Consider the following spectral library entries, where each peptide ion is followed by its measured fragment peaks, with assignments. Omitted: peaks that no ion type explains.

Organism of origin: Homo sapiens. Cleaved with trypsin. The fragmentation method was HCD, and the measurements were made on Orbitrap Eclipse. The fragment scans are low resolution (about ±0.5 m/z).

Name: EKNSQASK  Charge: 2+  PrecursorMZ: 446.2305
102.12/41 "a1"
129.08/100 "y1-H2O"
147.18/59 "y1"
240.11/82 "b2-H2O"
258.16/19 "b2"
415.23/17 "y4-H2O"
433.24/58 "y4"
434.20/16 "y4 M+1"
437.38/51 "precursor-H2O++"
634.30/56 "y6"
635.27/15 "y6 M+1"
728.41/13 "b7-NH3"
744.36/14 "y7-H2O"
745.43/50 "b7"
746.39/18 "b7 M+1"
Certainty: 98%